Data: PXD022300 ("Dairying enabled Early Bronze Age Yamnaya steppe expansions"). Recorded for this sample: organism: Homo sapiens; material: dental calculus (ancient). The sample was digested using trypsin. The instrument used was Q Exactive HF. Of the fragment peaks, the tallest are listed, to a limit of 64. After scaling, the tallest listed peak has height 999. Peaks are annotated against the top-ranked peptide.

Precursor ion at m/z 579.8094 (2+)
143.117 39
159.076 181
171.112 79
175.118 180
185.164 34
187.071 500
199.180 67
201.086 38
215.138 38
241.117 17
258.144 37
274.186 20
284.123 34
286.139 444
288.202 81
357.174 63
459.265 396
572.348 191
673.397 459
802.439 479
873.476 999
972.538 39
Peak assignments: 175.118 [y1]; 288.202 [y2]; 459.265 [y4]; 572.348 [y5]; 673.397 [y6]; 802.439 [y7]; 873.476 [y8]; 972.538 [y9]; 187.071 [b2]; 286.139 [b3]; 357.174 [b4]; 159.076 [a2]; 258.144 [a3]; 143.117 [int. AV-CO]; 171.112 [int. AV]; 201.086 [int. AQ[+0.9840]]; 215.138 [int. TI]
Shortlist:
* DAVAQ[+0.9840]TIGNLR (99%)
Modified residues: deamidation on Q5; Precursor error: +0.2 ppm; Explained intensity: 96%; Bond coverage: 8 of 10; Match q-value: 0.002; Order taken from the database: D1-A2, G8-N9